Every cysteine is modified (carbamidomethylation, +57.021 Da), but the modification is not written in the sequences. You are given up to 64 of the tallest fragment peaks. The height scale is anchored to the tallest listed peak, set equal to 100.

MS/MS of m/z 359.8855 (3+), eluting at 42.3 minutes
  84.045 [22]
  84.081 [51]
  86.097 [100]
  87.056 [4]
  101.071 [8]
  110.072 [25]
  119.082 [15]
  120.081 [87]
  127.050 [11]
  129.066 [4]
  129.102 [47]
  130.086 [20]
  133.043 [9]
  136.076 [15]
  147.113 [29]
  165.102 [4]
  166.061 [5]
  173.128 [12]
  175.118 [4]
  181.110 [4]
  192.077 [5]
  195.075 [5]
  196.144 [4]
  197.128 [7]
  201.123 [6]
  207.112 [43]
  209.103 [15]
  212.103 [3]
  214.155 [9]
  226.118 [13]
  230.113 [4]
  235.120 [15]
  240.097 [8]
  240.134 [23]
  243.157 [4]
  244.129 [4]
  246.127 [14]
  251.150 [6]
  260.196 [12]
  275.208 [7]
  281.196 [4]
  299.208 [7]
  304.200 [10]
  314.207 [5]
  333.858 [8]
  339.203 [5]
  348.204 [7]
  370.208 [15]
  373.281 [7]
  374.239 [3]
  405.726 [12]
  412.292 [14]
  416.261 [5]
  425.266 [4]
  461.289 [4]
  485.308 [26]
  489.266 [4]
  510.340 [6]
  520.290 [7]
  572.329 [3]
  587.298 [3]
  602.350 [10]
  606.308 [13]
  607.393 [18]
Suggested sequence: TQQLPHLLK [very high]
Modified residues: none
Elemental formula: C49H84N14O13
Theoretical neutral mass: 1076.6342 Da
Intensity explained: 45%
Organism: Homo sapiens
Observed mass: 1076.635 Da
Order not fixed by the main ion series: T1-Q2, Q3-L4
Fragment matches: y1 (147.113), y2 (260.196), y3 (373.281), y4 (510.340), y5 (607.393), y5²⁺ (304.200), b2 (230.113), y1-H2O (129.102), y1-NH3 (130.086), y7-NH3²⁺ (416.261), b2-H2O (212.103), int QLP (339.203), int LPH (348.204), int QQL (370.208), int LPHL (461.289), Q-NH3 immonium (84.045), K-NH3 immonium (84.081), L/I immonium (86.097), Q immonium (101.071), H immonium (110.072)

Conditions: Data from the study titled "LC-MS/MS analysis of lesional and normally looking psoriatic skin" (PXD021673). Sample source (organism): Homo sapiens. Punch biopsies homogenised in liquid nitrogen, SDC lysis with TCEP/chloroacetamide, trypsin digestion, SDB-RPS StageTip cleanup; nano-LC on C18 column (55 min gradient), Q Exactive Plus DDA with HCD, label-free MaxQuant quantification. Experimental condition: material: healthy skin; clinical group: healthy volunteer. The digest was prepared with trypsin. The fragments were produced by HCD.